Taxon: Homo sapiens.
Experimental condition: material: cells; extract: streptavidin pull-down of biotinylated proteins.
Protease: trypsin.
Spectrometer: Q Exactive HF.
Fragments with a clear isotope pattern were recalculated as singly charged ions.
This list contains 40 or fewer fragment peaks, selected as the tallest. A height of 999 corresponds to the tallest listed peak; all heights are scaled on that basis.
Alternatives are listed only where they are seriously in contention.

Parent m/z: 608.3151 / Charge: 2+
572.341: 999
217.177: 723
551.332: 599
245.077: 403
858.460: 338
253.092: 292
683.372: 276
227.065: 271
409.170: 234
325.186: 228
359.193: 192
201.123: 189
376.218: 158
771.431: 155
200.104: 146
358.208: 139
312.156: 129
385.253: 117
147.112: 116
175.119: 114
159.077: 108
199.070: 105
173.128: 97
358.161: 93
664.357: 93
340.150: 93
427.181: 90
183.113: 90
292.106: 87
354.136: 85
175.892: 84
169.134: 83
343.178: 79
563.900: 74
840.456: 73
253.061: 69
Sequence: EDLSAQPVQTK
Probability correct: 99%
Elemental formula: C51H86N14O20 | Calculated monoisotopic mass: 1214.6143 Da | Share of listed intensity explained: 59% | Cleavages seen: 6 of 10 | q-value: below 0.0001 | Protein: Tight junction protein 1 (TJP1, Q07157)
What each peak is:
- 147.112: y1
- 159.077: internal SA
- 173.128: internal LS-28
- 183.113: internal LS-18
- 200.104: internal AQ
- 201.123: internal LS
- 227.065: b2-18
- 245.077: b2
- 325.186: internal QPV
- 340.150: b3-18
- 358.161: b3
- 358.208: y3-18
- 359.193: y3-17
- 376.218: y3
- 427.181: b4-18
- 572.341: y5
- 683.372: y6-17
- 771.431: y7
- 840.456: y8-18
- 858.460: y8